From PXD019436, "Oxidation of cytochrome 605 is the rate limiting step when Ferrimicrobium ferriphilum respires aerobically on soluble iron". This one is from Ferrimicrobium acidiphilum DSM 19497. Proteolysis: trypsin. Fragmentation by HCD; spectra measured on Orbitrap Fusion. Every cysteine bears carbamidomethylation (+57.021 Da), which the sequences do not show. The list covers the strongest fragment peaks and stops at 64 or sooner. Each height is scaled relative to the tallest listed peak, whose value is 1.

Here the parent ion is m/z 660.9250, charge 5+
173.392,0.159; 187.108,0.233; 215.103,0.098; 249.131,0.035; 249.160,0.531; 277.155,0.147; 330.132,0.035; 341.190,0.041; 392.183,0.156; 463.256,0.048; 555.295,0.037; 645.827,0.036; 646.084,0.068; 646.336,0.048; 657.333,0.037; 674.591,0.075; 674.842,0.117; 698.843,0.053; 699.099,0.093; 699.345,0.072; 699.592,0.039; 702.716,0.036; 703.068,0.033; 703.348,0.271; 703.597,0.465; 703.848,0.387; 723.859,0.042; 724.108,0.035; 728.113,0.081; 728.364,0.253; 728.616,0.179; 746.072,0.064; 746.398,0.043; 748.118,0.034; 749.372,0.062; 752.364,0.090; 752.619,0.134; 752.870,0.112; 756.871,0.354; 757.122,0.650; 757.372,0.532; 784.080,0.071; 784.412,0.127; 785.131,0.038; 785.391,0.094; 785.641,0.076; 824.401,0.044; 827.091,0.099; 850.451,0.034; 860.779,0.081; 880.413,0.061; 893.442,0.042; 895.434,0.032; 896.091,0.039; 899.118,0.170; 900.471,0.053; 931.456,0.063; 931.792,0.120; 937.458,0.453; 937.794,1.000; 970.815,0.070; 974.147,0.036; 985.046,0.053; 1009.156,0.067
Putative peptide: YLDVDDTEDEHAVVARPPVVTVMGHVDHGK
ID confidence: 90%
Next best: none found
Mods: none | Formula: C143H222N40O48S | Calculated mass: 3299.5881 Da | Error: +0.2 ppm | Matched intensity: 38% | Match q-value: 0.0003 | Neutral mass: 3299.589 Da
Matched peaks: 937.794 (y26^3+i); 249.160 (a2); 937.458 (y26^3); 187.108 (y2-17); 899.118 (y25^3); 392.183 (b3); 277.155 (b2); 784.412 (y22^3+i); 827.091 (y23^3); 860.779 (y24^3); 784.080 (y22^3); 749.372 (y7); 880.413 (y8); 985.046 (y19^2); 341.190 (y3); 555.295 (y5); 702.716 (y20^3); 330.132 (internal DVD); 850.451 (y16^2)